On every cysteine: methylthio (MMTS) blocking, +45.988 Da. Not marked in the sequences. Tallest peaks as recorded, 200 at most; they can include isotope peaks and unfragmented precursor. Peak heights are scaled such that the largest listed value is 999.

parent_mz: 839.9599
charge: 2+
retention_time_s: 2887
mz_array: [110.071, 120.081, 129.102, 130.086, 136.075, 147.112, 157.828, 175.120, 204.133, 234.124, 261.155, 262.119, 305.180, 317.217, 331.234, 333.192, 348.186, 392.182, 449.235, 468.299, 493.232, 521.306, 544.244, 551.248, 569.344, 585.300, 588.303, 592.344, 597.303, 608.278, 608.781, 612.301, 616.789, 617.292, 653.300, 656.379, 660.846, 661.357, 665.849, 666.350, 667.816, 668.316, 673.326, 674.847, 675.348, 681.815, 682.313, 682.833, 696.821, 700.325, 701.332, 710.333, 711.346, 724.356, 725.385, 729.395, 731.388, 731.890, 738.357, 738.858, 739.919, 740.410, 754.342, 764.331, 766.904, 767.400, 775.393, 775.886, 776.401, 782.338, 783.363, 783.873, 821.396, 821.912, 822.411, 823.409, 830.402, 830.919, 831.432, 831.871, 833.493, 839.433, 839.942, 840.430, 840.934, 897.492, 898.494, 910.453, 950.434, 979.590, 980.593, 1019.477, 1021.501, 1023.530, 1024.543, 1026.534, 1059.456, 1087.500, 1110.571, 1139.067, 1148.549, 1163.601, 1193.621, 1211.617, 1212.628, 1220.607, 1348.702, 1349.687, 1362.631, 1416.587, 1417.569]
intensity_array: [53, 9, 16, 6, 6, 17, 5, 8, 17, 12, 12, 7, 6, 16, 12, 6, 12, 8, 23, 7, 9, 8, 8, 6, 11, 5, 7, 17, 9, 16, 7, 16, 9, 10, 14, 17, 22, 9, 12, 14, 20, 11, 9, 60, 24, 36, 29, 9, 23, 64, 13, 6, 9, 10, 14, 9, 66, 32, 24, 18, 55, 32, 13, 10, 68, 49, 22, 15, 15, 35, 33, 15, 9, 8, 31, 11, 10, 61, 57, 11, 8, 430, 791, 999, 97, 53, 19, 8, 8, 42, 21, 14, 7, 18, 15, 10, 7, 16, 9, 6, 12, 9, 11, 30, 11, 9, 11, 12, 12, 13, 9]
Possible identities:
1. AELRDDPIISTHLAK (99%)
Modified residues: none
Formula: C73H123N21O24
Explained intensity: 19%
Cleavages seen: 10 of 14
Observed mass: 1677.905 Da
Order not fixed by the main ion series: A1-E2, L3-D5, P7-I8
Annotation: 110.071 imm. H; 129.102 y1-H2O; 130.086 y1-NH3; 147.112 y1; 331.234 y3; 468.299 y4; 569.344 y5; 585.300 b5; 597.303 b11-H2O²⁺; 656.379 y6; 665.849 b12-H2O²⁺; 666.350 b12-H2O²⁺ 13C; 674.847 b12²⁺; 675.348 b12²⁺ 13C; 700.325 b6; 701.332 b6 13C; 731.388 b13²⁺; 731.890 b13²⁺ 13C; 739.919 y13²⁺; 766.904 b14²⁺; 767.400 b14²⁺ 13C; 831.432 prec-NH3²⁺; 910.453 b8; 979.590 y9; 980.593 y9 13C; 1023.530 b9; 1110.571 b10; 1193.621 b11-H2O; 1211.617 b11; 1212.628 b11 13C; 1348.702 b12

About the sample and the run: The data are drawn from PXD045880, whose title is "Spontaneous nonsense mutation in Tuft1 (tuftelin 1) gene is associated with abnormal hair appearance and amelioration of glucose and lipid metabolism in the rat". Organism of origin: Rattus norvegicus. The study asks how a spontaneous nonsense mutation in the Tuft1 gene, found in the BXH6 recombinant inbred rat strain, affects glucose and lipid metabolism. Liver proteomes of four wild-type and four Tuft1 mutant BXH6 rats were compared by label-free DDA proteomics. Conditions of this sample: strain: BXH6 recombinant inbred; material: liver; genotype: wild type. Peptides were generated by digestion with trypsin. Measured on Orbitrap Exploris 480 (HCD).